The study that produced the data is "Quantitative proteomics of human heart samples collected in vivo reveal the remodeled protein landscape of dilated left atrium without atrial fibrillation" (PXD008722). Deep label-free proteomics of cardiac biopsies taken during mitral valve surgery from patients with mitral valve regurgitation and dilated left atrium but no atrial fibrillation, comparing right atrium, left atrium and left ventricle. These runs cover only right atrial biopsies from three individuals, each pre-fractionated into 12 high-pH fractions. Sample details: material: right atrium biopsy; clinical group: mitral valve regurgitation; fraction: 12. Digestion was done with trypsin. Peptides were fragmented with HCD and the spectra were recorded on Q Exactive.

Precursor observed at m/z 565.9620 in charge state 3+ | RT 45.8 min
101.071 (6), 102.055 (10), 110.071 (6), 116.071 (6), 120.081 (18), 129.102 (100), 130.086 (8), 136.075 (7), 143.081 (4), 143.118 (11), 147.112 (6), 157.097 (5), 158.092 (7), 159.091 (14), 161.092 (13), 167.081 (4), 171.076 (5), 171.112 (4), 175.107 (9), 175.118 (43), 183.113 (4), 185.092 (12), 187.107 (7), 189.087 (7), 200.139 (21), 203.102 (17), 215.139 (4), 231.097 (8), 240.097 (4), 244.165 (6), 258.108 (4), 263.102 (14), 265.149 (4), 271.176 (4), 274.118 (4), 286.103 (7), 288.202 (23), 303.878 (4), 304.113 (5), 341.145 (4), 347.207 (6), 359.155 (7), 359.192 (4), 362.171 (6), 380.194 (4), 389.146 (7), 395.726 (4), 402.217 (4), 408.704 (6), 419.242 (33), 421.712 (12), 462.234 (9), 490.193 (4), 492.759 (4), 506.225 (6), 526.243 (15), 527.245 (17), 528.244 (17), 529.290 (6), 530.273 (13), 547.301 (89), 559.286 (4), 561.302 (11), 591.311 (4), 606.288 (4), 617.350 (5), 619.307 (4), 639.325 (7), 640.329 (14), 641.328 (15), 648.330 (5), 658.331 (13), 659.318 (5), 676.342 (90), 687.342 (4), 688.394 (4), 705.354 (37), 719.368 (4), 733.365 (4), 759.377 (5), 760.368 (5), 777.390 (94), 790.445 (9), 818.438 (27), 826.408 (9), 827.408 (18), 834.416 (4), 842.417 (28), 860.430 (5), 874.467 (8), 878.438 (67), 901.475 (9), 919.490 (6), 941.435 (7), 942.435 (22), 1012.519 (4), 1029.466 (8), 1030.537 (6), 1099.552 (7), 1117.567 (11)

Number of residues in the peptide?
A total of 15 residues.

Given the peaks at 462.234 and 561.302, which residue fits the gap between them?
Delta = 99.068; match: valine (V) (residue mass 99.068).

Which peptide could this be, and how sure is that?
AKFDVSGLTTEQMLR
How sure: 98%

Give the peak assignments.
imm Q 101.071; imm E 102.055; imm F 120.081; internal-GL-CO 143.118; y1-NH3+ 158.092; internal-GL 171.112; internal-TT-CO 175.107; y1+ 175.118; b2-NH3+ 183.113; internal-TT-H2O 185.092; internal-VS 187.107; b2+ 200.139; internal-TT 203.102; internal-LT 215.139; internal-TE 231.097; internal-EQ-H2O 240.097; internal-EQ 258.108; internal-FD 263.102; y2-NH3+ 271.176; y2+ 288.202; internal-TEQ-H2O 341.145; b3+ 347.207; internal-TEQ 359.155; internal-SGLT 359.192; internal-FDV 362.171; y6-H2O++ 380.194; internal-EQM 389.146; y3-NH3+ 402.217; y3+ 419.242; b4+ 462.234; internal-TEQM 490.193; y4-H2O+ 529.290; y4-NH3+ 530.273; y4+ 547.301; y10-H2O++ 559.286; b5+ 561.302; b12++ 639.325; b6+ 648.330; y5-H2O+ 658.331; y5-NH3+ 659.318; y5+ 676.342; b7-H2O+ 687.342; b7+ 705.354; y6-H2O+ 759.377; y6-NH3+ 760.368; y6+ 777.390; a8+ 790.445; b8+ 818.438; y7-H2O+ 860.430; y7+ 878.438; b9-H2O+ 901.475; b9+ 919.490; y9-H2O+ 1030.537; y10-H2O+ 1117.567

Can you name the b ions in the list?
b2, b3, b4, b5, b6, b7, b8, b9 and b12.

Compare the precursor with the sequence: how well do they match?
The deviation from the calculated m/z of 565.9627 is -1.2 ppm.